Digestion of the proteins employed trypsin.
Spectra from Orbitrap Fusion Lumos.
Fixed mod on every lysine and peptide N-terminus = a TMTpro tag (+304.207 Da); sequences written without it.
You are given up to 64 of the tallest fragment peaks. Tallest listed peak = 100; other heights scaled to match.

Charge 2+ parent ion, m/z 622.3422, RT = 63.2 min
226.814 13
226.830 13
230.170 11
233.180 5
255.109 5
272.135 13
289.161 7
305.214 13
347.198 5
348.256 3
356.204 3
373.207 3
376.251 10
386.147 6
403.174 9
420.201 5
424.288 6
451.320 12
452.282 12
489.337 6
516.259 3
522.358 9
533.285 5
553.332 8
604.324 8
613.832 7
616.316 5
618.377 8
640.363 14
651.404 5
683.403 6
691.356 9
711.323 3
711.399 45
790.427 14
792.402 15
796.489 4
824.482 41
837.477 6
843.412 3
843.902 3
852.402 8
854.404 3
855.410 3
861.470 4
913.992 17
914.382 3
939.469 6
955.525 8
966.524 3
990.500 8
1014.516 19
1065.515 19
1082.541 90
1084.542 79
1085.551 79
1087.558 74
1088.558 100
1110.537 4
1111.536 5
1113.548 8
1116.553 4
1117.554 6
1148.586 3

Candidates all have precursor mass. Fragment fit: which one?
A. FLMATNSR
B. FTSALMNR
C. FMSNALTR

B, that is, FTSALMNR.

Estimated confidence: very high, 99%
What each peak is:
| m/z | ion |
|---|---|
| 289.161 | y2 |
| 420.201 | y3 |
| 533.285 | y4 |
| 604.324 | y5 |
| 691.356 | y6 |
| 792.402 | y7 |
| 452.282 | b1 |
| 553.332 | b2 |
| 640.363 | b3 |
| 711.399 | b4 |
| 824.482 | b5 |
| 955.525 | b6 |
| 272.135 | y2-17 |
| 403.174 | y3-17 |
| 516.259 | y4-17 |
| 424.288 | a1 |
| 683.403 | a4 |
| 796.489 | a5 |
| 613.832 | prec-17^2+ |
| 373.207 | int TSAL |
| 305.214 | whole tag |